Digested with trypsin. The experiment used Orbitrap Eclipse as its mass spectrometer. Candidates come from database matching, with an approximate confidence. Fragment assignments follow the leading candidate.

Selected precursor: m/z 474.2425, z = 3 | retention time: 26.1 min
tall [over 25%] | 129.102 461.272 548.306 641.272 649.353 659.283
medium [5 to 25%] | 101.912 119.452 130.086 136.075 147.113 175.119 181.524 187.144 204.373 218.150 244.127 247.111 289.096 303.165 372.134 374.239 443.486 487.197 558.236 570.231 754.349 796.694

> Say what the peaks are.
y1 +K at 147.11, y2 +A at 218.15, y4 +GV at 374.24, y5 +S at 461.27, y6 +S at 548.31, y7 +T at 649.35, b5 at 487.20, b6 +A at 558.24, b7 +T at 659.28, y1-18 at 129.10, y1-17 at 130.09, b7-18 at 641.27, b8-18 at 754.35, internal-SGV at 244.13, internal-C(cam)GA at 289.10

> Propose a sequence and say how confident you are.
APTC(cam)GATITSSGVAK [secure, 99%]

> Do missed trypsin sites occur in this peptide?
No.

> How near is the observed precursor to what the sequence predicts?
Expected m/z 474.2415; deviation +2.0 ppm.